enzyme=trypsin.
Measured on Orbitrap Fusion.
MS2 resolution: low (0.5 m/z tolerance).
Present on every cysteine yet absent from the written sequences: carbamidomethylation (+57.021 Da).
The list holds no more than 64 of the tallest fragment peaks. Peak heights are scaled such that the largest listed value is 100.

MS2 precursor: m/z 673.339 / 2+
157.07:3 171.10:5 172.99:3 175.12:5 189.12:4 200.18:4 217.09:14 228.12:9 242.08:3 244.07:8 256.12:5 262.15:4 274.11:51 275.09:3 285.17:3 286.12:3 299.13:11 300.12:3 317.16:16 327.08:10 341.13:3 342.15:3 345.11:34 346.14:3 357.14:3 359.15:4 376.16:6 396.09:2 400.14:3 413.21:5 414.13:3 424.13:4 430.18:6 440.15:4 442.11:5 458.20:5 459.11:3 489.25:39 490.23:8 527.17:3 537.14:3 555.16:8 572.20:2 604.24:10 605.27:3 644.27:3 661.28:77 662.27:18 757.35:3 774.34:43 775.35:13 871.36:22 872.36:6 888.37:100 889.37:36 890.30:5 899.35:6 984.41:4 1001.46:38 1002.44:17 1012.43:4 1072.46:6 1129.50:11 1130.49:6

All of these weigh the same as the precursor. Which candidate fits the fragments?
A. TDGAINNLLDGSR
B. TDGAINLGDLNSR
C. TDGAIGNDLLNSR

TDGAINLGDLNSR, listed as B.

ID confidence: confident
Interpreted peaks:
- y1, 175.12
- y2, 262.15
- y3, 376.16
- y4, 489.25
- y5, 604.24
- y6, 661.28
- y7, 774.34
- y8, 888.37
- y9, 1001.46
- y10, 1072.46
- y11, 1129.50
- b2, 217.09
- b3, 274.11
- b4, 345.11
- b5, 458.20
- b6, 572.20
- y1-H2O, 157.07
- y2-H2O, 244.07
- y3-NH3, 359.15
- y6-NH3, 644.27
- y7-NH3, 757.35
- y8-NH3, 871.36
- y9-NH3, 984.41
- b3-H2O, 256.12
- b4-H2O, 327.08
- b5-H2O, 440.15
- b6-NH3, 555.16
- a2, 189.12
- a4, 317.16
- a5, 430.18
- y4 M+1, 490.23
- y5 M+1, 605.27
- y6 M+1, 662.27
- y7 M+1, 775.35
- y8-NH3 M+1, 872.36
- y8 M+1, 889.37
- y9 M+1, 1002.44
- y11 M+1, 1130.49